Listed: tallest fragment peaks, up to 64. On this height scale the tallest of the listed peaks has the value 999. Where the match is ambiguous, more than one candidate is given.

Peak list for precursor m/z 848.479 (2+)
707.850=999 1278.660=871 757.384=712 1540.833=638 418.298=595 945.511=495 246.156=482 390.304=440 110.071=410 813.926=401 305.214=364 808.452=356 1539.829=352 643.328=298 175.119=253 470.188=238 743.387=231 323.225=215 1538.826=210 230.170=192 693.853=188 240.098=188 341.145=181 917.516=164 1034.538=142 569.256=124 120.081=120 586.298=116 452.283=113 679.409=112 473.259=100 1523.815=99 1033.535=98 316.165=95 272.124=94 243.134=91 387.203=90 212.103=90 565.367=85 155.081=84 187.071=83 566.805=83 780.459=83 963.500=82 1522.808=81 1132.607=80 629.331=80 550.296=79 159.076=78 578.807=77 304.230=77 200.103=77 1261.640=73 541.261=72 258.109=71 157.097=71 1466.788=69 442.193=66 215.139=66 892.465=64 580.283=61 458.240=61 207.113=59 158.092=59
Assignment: (tmtpro)-LPFAAAQIGNSFR, 0.99
Modified residues: a TMTpro tag on the N-terminus | Molecular formula: C72[13C]7H123N19[15N]2O20 | Matched intensity: 27% | Cleavages seen: 6 of 12 | Protein's organism: Homo sapiens | Measured neutral mass: 1694.943 Da | Order not shown by the fragments: P2-F3, A6-I8, G9-F12
Identified fragments: y1 (175.12), y5 (580.28), y8 (892.47), y9 (963.50), y10 (1034.54), y12 (1278.66), b1 (418.30), y1-NH3 (158.09), y12-NH3 (1261.64), a1 (390.30), int. PFA (316.17), int. PFAA (387.20), int. PFAAA (458.24), int. PFAAAQ (586.30), immonium F (120.08), whole tag (305.21)

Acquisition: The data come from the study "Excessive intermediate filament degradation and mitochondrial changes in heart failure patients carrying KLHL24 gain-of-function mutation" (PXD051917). Sample source (organism): Homo sapiens. The peptides result from digestion with trypsin. Acquisition: HCD on Orbitrap Exploris 480.